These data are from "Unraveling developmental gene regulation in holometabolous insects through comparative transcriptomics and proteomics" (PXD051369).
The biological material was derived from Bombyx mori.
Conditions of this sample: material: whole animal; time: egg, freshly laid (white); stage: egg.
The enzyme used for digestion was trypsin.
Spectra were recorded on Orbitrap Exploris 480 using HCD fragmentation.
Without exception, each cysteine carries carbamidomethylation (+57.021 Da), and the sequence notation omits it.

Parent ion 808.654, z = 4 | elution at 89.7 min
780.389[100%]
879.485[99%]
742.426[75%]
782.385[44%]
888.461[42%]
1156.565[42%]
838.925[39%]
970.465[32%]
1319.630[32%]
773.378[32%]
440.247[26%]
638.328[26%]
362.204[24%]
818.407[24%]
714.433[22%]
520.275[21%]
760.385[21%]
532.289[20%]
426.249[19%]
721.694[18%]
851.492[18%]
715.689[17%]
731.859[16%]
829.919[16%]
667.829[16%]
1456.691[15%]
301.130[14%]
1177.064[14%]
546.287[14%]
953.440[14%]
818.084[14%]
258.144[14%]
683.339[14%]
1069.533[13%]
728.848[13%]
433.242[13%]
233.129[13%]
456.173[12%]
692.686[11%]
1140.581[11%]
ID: FRVEPLHPDQDQTLVHYSVW(+3.99)PYSASQK - 0.90
Modifications: oxidation to kynurenine on W20
Formula: C147H215N39O44
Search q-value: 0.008
Residues the ladder does not order: F1-E4, P5-L6, P8-D9, Q10-D11, S25-K27
Ions assigned: 258.144 (y2-NH3) | 301.130 (HY internal) | 362.204 (y3) | 433.242 (y4) | 440.247 (b7 2+) | 456.173 (PDQD internal) | 520.275 (y5) | 532.289 (b4) | 546.287 (b9 2+) | 638.328 (b16 3+) | 667.829 (b11 2+) | 683.339 (y6) | 692.686 (b17 3+) | 714.433 (a6) | 721.694 (b18 3+) | 728.848 (y12 2+) | 731.859 (b12 2+) | 742.426 (b6) | 773.378 (b13-H2O 2+) | 780.389 (y7) | 782.385 (b13 2+) | 829.919 (b14-H2O 2+) | 838.925 (b14 2+) | 851.492 (a7) | 879.485 (b7) | 888.461 (b15 2+) | 953.440 (y8-NH3) | 970.465 (y8) | 1069.533 (y9) | 1156.565 (y10) | 1177.064 (y20 2+) | 1319.630 (y11) | 1456.691 (y12)